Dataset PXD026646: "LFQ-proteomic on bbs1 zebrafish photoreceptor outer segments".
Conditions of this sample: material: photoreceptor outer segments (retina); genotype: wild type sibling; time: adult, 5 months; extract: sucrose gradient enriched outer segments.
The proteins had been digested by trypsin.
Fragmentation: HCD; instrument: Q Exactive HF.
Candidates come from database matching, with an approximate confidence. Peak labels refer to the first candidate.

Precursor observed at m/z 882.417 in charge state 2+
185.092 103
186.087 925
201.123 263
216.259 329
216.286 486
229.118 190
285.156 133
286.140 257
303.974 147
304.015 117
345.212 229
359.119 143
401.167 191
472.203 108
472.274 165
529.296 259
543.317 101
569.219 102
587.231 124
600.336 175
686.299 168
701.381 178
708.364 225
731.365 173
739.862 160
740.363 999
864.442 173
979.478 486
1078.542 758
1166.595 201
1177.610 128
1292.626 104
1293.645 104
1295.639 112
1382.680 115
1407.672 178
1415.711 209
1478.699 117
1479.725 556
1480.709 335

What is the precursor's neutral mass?
Neutral mass: 1762.819 Da; formula: (m/z − 1.00728) × 2.

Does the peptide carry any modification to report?
No.

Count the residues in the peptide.
Number of residues: 17.

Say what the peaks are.
y4 472.274, y5 +G 529.296, y6 +A 600.336, y7 +T 701.381, y8 +Y 864.442, y9 +D 979.478, y10 +V 1078.542, y11 +V 1177.610, y12 +D 1292.626, y13 +D 1407.672, y14 +A 1478.699, y14++ 739.862, b2 +DL 229.118, b3 +G 286.140, b5 +AD 472.203, b6 +D 587.231, b7 +V 686.299, b6-H2O 569.219, a2 201.123, int. GADD 359.119, int. ADDV 401.167

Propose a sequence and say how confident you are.
* DLGADDVVDYTAGPVEK (0.99)

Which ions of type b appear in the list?
b2, b3, b5, b6 and b7.

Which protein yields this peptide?
NAD(P)H oxidoreductase RTN4IP1, mitochondrial (rtn4ip1, Q7T3C7), residues 232 to 248.

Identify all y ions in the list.
y4, y5, y6, y7, y8, y9, y10, y11, y12, y13 and y14.

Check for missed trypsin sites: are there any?
Missed sites: 0.